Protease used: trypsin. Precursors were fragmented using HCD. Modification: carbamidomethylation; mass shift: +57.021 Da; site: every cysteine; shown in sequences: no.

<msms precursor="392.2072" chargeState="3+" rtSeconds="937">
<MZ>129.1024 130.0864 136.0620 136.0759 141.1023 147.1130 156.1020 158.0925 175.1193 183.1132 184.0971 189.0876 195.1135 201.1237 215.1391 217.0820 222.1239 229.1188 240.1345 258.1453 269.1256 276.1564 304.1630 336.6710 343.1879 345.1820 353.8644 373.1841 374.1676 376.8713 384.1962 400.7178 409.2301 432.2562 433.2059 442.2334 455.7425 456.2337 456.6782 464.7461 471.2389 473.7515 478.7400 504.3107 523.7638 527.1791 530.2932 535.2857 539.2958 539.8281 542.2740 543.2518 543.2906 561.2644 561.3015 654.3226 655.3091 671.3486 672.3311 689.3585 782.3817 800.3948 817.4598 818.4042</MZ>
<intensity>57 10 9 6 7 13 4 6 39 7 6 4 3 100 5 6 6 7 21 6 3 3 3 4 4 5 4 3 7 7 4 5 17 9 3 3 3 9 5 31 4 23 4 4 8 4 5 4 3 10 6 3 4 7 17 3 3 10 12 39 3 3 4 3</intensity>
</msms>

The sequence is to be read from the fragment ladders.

The precursor ion at m/z 392.2072 carries charge 3+, so its neutral mass is 1173.600 Da.

y series | from C-terminus | start H2O + H+ (19.018):
y1 147.1130: +128.0952 = K
y2 276.1564: +129.0434 = E
y3 432.2562: +156.0998 = R
y4 561.3015: +129.0453 = E
y5 689.3585: +128.0570 = Q
y6 817.4598: +128.1013 = K
Last y ion to whole peptide (MH+): 357.15 = a gap, left open

Sequence with mass gaps: <357.15>KQEREK.

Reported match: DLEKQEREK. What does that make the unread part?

The gap of 357.15 is DLE, calculated 357.154.
Its calculated mass is 1173.599 Da, and the precursor gives 1173.600.

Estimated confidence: secure, 99%
Annotated peaks:
129.1024: y1-H2O
130.0864: y1-NH3
147.1130: y1
201.1237: a2
229.1188: b2
258.1453: y2-H2O
276.1564: y2
336.6710: y5-NH3^2
345.1820: y5^2
353.8644: y8^3
400.7178: y6-NH3^2
409.2301: y6^2
432.2562: y3
464.7461: y7-H2O^2
473.7515: y7^2
530.2932: y8^2
543.2518: int QERE
543.2906: y4-H2O
561.3015: y4
671.3486: y5-H2O
672.3311: y5-NH3
689.3585: y5
817.4598: y6